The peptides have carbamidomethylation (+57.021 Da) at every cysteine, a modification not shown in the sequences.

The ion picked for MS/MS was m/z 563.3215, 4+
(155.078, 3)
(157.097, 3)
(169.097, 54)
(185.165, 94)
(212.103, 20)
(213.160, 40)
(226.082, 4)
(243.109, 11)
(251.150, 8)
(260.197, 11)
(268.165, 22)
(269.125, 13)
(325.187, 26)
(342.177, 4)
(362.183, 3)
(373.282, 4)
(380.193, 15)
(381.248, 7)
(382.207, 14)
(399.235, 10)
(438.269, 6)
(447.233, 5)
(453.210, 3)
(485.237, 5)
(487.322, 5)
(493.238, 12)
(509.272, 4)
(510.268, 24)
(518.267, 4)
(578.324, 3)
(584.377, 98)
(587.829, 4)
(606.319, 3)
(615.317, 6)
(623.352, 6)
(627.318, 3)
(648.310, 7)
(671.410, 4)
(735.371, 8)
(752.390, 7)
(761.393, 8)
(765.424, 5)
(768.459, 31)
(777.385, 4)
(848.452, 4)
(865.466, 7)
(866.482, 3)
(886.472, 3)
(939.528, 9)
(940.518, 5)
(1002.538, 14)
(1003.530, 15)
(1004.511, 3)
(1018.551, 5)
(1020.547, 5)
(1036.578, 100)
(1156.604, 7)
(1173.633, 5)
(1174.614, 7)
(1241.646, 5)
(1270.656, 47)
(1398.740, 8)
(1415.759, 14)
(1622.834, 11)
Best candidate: IVPAVNQIELHPGNPSPNLLK (confident)
PTMs: none; Formula: C102H168N28O29; Calculated mass: 2249.2532 Da; Matched intensity: 76%; Protein: NADP-dependent oxidoreductase domain-containing protein (SMACR_01090, A0A8S8ZGU4); Observed mass: 2249.257 Da
Fragment annotation: 169.097 int PA, 185.165 a2, 212.103 int NP, 213.160 b2, 243.109 int NQ, 251.150 int LH, 260.197 y2, 268.165 int VPA, 269.125 int PGN, 325.187 int PNL, 342.177 int VNQ, 362.183 int ELH-H2O, 373.282 y3, 380.193 int ELH, 381.248 b4, 382.207 int PAVN, 438.269 int PNLL, 453.210 int PGNPS, 485.237 int NQIE, 487.322 y4, 509.272 int PSPNL, 510.268 int PAVNQ, 578.324 y11-H2O++, 584.377 y5, 623.352 int PAVNQI, 671.410 y6, 768.459 y7, 865.466 y8-NH3, 939.528 y9, 1018.551 y10-H2O, 1036.578 y10, 1156.604 y11-NH3, 1173.633 y11, 1398.740 y13-NH3, 1415.759 y13

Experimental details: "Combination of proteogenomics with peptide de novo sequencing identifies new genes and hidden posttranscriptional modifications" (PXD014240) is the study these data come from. Sample: Sordaria macrospora. The sample: strain: R19027 (wild type); genotype: wild type; genome: PRJNA391581; material: mycelium; time: 7 days; medium: BMM liquid medium; method: trypsin digestion, pH 8. Proteolysis was carried out with trypsin.